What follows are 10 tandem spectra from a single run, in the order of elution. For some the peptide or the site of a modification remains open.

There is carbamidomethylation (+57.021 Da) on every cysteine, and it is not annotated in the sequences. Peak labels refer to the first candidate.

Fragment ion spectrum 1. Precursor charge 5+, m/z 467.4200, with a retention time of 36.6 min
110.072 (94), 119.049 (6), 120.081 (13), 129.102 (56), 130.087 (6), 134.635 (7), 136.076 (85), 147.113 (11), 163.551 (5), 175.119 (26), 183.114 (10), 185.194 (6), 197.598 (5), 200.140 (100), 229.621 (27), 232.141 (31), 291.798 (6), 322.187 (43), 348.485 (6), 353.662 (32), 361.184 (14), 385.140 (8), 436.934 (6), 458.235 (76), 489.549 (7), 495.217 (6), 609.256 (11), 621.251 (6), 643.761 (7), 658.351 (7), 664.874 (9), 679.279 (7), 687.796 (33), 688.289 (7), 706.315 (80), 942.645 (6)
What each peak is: [(175.12, "y_1 +R"), (232.14, "y_2 +G"), (361.18, "y_3 +E"), (458.24, "y_4 +P"), (229.62, "y_4++"), (658.35, "y_6 +SL"), (687.80, "b_12++"), (643.76, "b_11-NH3++"), (679.28, "b_12-NH3++"), (110.07, "imm. H"), (120.08, "imm. F"), (136.08, "imm. Y")]
Top hit: KDDRDASFHCAAHYSLPEGR at M+1
Probability: 0.90

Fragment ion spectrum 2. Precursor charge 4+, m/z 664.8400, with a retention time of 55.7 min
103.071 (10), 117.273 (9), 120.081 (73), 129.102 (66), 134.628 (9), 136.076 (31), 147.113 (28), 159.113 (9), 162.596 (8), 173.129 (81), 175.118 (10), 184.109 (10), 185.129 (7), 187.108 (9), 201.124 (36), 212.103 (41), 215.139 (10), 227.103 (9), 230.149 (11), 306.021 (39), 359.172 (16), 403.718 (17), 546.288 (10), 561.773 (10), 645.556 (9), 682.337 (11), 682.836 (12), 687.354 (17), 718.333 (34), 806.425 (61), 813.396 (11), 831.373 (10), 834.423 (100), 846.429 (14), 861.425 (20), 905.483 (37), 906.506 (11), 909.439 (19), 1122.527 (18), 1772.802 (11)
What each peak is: [(147.11, "y_1 +K"), (546.29, "y_5"), (718.33, "y_7 +GD"), (846.43, "y_8 +K"), (1122.53, "y_10 +FE"), (561.77, "y_10++"), (682.34, "y_12++ +QL"), (861.43, "y_15++ +PNF"), (687.35, "b_7"), (834.42, "b_8 +F"), (129.10, "y_1-H2O"), (806.43, "a_8"), (212.10, "int(PGG)"), (359.17, "int(PNF)"), (120.08, "imm. F"), (136.08, "imm. Y"), (682.84, "y_12++ 13C")]
Top hit: YVRPGGGFVPNFQLFEKGDVNGEK at M+2
Probability: 0.85

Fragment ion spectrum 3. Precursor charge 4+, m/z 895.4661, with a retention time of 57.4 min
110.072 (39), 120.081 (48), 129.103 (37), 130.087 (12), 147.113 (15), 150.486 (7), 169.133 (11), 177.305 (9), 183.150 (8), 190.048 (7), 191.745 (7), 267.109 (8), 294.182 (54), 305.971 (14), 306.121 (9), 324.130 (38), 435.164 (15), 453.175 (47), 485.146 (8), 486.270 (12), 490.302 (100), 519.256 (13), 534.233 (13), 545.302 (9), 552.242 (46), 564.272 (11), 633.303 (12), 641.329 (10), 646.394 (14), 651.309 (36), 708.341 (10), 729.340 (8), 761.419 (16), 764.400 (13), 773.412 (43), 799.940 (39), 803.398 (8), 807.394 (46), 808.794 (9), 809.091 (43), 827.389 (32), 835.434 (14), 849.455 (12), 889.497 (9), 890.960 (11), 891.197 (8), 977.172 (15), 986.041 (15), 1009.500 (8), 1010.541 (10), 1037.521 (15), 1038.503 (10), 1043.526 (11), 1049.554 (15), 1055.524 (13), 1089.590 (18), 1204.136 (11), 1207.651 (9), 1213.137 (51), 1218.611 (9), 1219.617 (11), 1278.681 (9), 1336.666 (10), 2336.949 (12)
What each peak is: [(147.11, "y_1 +K"), (294.18, "y_2 +F"), (490.30, "y_4 +VP"), (1207.65, "y_10"), (1336.67, "y_11 +E"), (1049.55, "b_19++"), (129.10, "y_1-H2O"), (130.09, "y_1-NH3"), (835.43, "y_7-H2O"), (890.96, "p-NH3++++"), (120.08, "imm. F")]
Top hit: EGRAKVVNVEIVEEPVSYVSGEKPEEFSVPFK at M+1
Probability: 0.30

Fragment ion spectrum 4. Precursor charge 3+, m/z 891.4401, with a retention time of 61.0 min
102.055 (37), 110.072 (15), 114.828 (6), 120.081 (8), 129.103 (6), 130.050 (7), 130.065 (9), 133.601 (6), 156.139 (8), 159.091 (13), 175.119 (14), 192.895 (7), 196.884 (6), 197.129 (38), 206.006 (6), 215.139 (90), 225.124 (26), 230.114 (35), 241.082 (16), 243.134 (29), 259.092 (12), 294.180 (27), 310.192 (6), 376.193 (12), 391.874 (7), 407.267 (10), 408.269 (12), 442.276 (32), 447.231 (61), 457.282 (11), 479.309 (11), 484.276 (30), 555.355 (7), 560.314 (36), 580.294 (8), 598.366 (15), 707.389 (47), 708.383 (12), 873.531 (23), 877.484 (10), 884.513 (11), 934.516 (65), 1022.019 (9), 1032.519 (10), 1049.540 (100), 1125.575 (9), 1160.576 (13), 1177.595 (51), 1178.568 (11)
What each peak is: [(175.12, "y_1 +R"), (376.19, "y_3 +SN"), (447.23, "y_4 +A"), (560.31, "y_5 +I"), (707.39, "y_6 +F"), (877.48, "y_8 +GL"), (934.52, "y_9 +G"), (1049.54, "y_10 +N[Deamidated]"), (1177.60, "y_11 +Q"), (1022.02, "y_19++"), (243.13, "b_2 +EL"), (1032.52, "y_10-NH3"), (1160.58, "y_11-NH3"), (580.29, "y_11-H2O++"), (225.12, "b_2-H2O"), (102.06, "a_1"), (215.14, "a_2"), (241.08, "int(EE-H2O)"), (259.09, "int(EE)"), (110.07, "imm. H"), (120.08, "imm. F"), (159.09, "imm. W")]
Top hit: ELEEETGLHTGWIQN[Deamidated]GGLFIASNR
Probability: 0.90

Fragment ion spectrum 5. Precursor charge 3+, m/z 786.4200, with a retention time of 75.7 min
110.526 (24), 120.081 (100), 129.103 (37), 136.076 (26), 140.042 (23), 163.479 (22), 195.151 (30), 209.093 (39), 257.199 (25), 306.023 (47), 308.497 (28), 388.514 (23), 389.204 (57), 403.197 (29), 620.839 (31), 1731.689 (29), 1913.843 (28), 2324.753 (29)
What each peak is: none
Top hit: no reliable match

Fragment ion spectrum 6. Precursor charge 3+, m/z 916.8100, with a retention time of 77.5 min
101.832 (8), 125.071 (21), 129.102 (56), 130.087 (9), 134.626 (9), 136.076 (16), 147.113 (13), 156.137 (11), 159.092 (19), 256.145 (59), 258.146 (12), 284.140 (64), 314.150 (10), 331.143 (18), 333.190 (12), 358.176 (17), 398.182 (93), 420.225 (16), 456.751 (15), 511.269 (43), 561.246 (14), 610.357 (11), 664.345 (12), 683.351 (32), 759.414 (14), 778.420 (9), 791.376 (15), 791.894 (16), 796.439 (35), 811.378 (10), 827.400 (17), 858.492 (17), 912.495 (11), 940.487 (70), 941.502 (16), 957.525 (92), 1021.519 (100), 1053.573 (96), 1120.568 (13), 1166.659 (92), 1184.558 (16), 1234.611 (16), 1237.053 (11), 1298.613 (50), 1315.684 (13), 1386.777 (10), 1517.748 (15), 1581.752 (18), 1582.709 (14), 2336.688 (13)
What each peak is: [(147.11, "y_1 +K"), (333.19, "y_2 +W"), (420.23, "y_3 +S"), (664.35, "y_5 +ML"), (811.38, "y_6 +M[Oxidation]"), (1021.52, "y_8 +PL"), (511.27, "y_8++"), (1298.61, "y_10 +NY"), (1581.75, "y_12 +PW"), (791.38, "y_12++"), (258.15, "b_2 +KE"), (256.15, "b_5++ +PVG"), (610.36, "b_6 +V"), (827.40, "b_8 +CG"), (940.49, "b_9 +I"), (1053.57, "b_10 +I"), (1166.66, "b_11 +I"), (912.50, "b_16++"), (129.10, "y_1-H2O"), (130.09, "y_1-NH3"), (957.53, "y_8-CH4SO"), (1517.75, "y_12-CH4SO"), (284.14, "int(PW)"), (331.14, "int(CGI)"), (358.18, "int(PLM[Oxidation])"), (398.18, "int(PWN)"), (561.25, "int(PWNY)"), (136.08, "imm. Y"), (159.09, "imm. W")]
Top hit: KEPVGVCGIIIPWNYPLM[Oxidation]MLSWK at M+1
Probability: 0.95

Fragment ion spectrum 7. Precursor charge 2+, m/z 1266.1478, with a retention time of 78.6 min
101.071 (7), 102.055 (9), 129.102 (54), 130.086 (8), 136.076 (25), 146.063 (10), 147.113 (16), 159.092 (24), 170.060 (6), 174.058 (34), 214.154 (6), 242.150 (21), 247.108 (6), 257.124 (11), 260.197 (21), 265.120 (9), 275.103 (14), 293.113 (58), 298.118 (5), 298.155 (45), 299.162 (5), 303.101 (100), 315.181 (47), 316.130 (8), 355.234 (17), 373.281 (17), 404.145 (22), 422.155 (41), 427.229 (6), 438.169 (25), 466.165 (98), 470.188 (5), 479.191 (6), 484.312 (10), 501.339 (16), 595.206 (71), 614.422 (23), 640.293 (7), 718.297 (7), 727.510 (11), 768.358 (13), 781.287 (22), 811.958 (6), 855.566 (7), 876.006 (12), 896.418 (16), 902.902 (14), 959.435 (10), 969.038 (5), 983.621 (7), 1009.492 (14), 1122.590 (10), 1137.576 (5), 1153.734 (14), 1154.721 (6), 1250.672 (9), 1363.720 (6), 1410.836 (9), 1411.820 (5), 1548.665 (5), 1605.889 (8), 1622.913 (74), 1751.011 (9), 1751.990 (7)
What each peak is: [(147.11, "y_1 +K"), (260.20, "y_2 +L"), (373.28, "y_3 +L"), (501.34, "y_4 +Q"), (614.42, "y_5 +L"), (727.51, "y_6 +I"), (855.57, "y_7 +Q"), (983.62, "y_8 +Q"), (1153.73, "y_10 +GL"), (1410.84, "y_12 +EQ"), (1622.91, "y_14 +PD"), (811.96, "y_14++"), (1751.01, "y_15 +K"), (876.01, "y_15++"), (969.04, "y_16++ +W"), (174.06, "b_1 +[Delta:H(2)C(2)]-M[Oxidation]"), (303.10, "b_2 +E"), (466.17, "b_3 +Y"), (595.21, "b_4 +E"), (781.29, "b_5 +W"), (718.30, "b_11++"), (1548.67, "b_12 +L"), (902.90, "b_14++ +QQ"), (959.44, "b_15++ +I"), (129.10, "y_1-H2O"), (130.09, "y_1-NH3"), (484.31, "y_4-NH3"), (1605.89, "y_14-NH3"), (146.06, "a_1"), (275.10, "a_2"), (438.17, "a_3"), (214.15, "int(LQ-CO)"), (242.15, "int(LQ)"), (257.12, "int(QQ)"), (265.12, "int(EY-CO)"), (293.11, "int(EY)"), (298.12, "int(EW-H2O)"), (315.18, "int(WK)"), (316.13, "int(EW)"), (355.23, "int(QIL)"), (404.15, "int(EYE-H2O)"), (422.16, "int(EYE)"), (427.23, "int(QGLQ)"), (470.19, "int(PDEQ)"), (479.19, "int(YEW)"), (640.29, "int(PDEQGL)"), (101.07, "imm. Q"), (102.06, "imm. E"), (136.08, "imm. Y"), (159.09, "imm. W")]
Top hit: [Delta:H(2)C(2)]-M[Oxidation]EYEWKPDEQGLQQILQLLK
Probability: 0.90

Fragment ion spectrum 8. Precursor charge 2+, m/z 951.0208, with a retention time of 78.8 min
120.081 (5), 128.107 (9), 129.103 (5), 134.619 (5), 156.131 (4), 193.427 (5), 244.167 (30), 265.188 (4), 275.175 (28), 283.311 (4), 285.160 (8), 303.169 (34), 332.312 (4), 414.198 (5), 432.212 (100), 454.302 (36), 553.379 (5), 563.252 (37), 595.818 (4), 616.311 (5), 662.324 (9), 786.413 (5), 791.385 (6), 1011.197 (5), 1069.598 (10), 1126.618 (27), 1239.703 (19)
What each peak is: [(244.17, "y_2 +PK"), (454.30, "y_4 +PL"), (553.38, "y_5 +V"), (1069.60, "y_10"), (1126.62, "y_11 +G"), (1239.70, "y_12 +L"), (303.17, "b_2 +[Acetyl]-LF"), (432.21, "b_3 +E"), (563.25, "b_4 +M"), (662.32, "b_5 +V"), (129.10, "y_1-H2O"), (285.16, "b_2-H2O"), (414.20, "b_3-H2O"), (128.11, "a_1"), (275.18, "a_2"), (616.31, "int(PAAYNV)"), (120.08, "imm. F")]
Top hit: [Acetyl]-LFEMVLGPAAYNVPLPK
Probability: 0.85

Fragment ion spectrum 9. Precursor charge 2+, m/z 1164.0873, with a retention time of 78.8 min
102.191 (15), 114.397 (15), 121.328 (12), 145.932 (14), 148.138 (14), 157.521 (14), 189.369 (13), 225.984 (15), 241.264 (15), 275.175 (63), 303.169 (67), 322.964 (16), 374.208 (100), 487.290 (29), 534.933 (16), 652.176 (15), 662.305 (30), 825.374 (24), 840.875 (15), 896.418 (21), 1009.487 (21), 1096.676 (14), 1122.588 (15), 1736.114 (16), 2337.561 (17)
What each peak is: [(662.31, "y_6"), (825.37, "y_7 +Y"), (896.42, "y_8 +A"), (1009.49, "y_9 +L"), (1122.59, "y_10 +I"), (303.17, "b_2 +[Acetyl]-FL"), (374.21, "b_3 +A"), (487.29, "b_4 +I"), (275.18, "a_2")]
Top hit: [Acetyl]-FLAITTDCLQILAYGNQESK
Probability: 0.35
Close rivals: [Acetyl]-FLAITTDCLQLLAYGNQESK (prob. 0.05)

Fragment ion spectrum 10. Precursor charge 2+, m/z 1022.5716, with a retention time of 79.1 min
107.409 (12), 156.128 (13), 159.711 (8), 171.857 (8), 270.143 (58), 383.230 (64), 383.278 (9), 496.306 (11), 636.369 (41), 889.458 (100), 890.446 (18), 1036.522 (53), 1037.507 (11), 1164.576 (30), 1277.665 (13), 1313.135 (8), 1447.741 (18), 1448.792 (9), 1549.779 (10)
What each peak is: [(889.46, "y_7"), (1036.52, "y_8 +F"), (1164.58, "y_9 +Q"), (1277.67, "y_10 +L"), (1447.74, "y_12 +GL"), (270.14, "b_2 +[Acetyl]-LN"), (383.23, "b_3 +L"), (496.31, "b_4 +L"), (636.37, "b_6-H2O")]
Top hit: [Acetyl]-LNLLTGLLQFPPELMFR
Probability: 0.40

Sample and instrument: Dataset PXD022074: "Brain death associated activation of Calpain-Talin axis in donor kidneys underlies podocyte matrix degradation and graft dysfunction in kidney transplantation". In terms of species, the sample is from Homo sapiens. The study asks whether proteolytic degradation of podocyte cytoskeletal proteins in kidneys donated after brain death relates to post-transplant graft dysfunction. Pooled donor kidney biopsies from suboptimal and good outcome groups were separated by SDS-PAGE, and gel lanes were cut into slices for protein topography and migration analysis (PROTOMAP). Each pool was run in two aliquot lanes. Sample details: run type: fraction series; material: kidney cortex biopsy, pooled; fraction: gel slice 08. The digesting enzyme was trypsin. Which instrument? Q Exactive HF.